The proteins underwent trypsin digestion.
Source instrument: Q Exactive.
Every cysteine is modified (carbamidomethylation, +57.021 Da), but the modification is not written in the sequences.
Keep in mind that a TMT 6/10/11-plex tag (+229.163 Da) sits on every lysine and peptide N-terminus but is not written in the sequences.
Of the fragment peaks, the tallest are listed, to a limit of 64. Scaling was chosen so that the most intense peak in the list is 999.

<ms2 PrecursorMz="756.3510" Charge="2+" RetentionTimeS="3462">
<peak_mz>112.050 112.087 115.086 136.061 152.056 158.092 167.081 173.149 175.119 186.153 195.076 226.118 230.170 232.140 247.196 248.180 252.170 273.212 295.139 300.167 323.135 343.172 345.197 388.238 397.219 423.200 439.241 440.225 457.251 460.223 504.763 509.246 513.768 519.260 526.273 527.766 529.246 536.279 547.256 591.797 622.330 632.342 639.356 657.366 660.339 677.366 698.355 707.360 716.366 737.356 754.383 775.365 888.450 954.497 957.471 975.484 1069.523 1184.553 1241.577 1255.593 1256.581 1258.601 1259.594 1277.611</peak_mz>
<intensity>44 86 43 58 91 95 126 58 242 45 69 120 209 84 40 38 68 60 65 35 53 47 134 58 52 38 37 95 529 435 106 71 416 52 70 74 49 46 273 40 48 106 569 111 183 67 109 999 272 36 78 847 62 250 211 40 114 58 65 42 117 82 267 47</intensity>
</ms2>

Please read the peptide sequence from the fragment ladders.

The precursor is at m/z 756.3510, its charge is 2+, and its neutral mass is 1510.687 Da.

The y series goes from the C-terminus, and its starting value is water plus a proton (19.018):
y1 175.119: +156.101 = R
y2 232.140: +57.021 = G
y4 457.251: +225.111 = a mass that would fit P + Q
Difference between MH+ and the last y ion: 1054.44 = an unassigned stretch

The b ladder begins at 1.007 (a proton) and is read from the N-terminus:
b1 345.197: +344.190 = D with the terminal +229.16
b2 460.223: +115.026 = D
b3 547.256: +87.033 = S
b4 660.339: +113.083 = L/I
b5 775.365: +115.026 = D
b6 888.450: +113.085 = L/I

From b 888.450, y 457.251 and the neutral mass: 167.00 = S(+79.97)

Sequence with mass gaps: DDSLDLS[Phospho]<gap 225.111>GR. Each L may be isoleucine.

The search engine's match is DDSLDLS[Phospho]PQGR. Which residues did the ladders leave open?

PQ accounts for the 225.111 gap (calc. 225.111).
Whole peptide: calculated 1510.687 Da, measured 1510.687.

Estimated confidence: confident, 99%
Assignments:
112.09: R-NH3 immonium
158.09: y1-NH3
175.12: y1
226.12: internal PQ
230.17: whole tag
232.14: y2
343.17: y3-NH3
345.20: b1
439.24: y4-H2O
440.23: y4-NH3
457.25: y4
460.22: b2
519.26: a3
526.27: y5-H3PO4
529.25: b3-H2O
547.26: b3
632.34: a4
639.36: y6-H3PO4
660.34: b4
707.36: p-H3PO4²⁺
754.38: y7-H3PO4
775.37: b5
888.45: b6
954.50: y9-H3PO4
957.47: b7-H3PO4
1069.52: y10-H3PO4